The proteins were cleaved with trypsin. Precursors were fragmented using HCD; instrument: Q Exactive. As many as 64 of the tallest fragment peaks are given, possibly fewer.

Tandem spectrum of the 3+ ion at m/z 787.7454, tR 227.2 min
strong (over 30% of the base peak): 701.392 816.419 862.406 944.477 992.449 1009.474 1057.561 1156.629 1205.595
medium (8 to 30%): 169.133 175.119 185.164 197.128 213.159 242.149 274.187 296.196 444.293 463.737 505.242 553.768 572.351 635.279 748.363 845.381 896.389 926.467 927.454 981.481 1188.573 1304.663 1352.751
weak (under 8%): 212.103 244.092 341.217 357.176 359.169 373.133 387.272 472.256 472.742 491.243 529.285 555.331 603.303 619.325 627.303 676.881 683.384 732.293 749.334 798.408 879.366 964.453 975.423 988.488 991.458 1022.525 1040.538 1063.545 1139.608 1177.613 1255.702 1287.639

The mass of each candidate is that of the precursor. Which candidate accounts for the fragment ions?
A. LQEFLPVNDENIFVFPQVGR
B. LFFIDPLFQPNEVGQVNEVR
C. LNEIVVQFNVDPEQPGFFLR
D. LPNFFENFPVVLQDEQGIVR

Option D: LPNFFENFPVVLQDEQGIVR.

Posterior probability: 99%
Assignments: 175.119 -> y1 | 274.187 -> y2 | 387.272 -> y3 | 444.293 -> y4 | 572.351 -> y5 | 701.392 -> y6 | 816.419 -> y7 | 944.477 -> y8 | 472.742 -> y8++ | 1057.561 -> y9 | 529.285 -> y9++ | 1156.629 -> y10 | 1255.702 -> y11 | 1352.751 -> y12 | 676.881 -> y12++ | 472.256 -> b4 | 619.325 -> b5 | 748.363 -> b6 | 862.406 -> b7 | 1009.474 -> b8 | 1205.595 -> b10 | 1304.663 -> b11 | 683.384 -> y6-H2O | 798.408 -> y7-H2O | 926.467 -> y8-H2O | 927.454 -> y8-NH3 | 463.737 -> y8-H2O++ | 1040.538 -> y9-NH3 | 1139.608 -> y10-NH3 | 845.381 -> b7-NH3 | 991.458 -> b8-H2O | 992.449 -> b8-NH3 | 1188.573 -> b10-NH3 | 1287.639 -> b11-NH3 | 981.481 -> a8 | 169.133 -> PV-CO internal | 185.164 -> VL-CO internal | 197.128 -> PV internal | 212.103 -> PN internal | 213.159 -> VL internal | 242.149 -> LQ internal | 244.092 -> EN internal | 296.196 -> PVV internal | 341.217 -> VLQ internal | 357.176 -> LQD internal | 359.169 -> PNF internal | 373.133 -> QDE internal | 635.279 -> PNFFE internal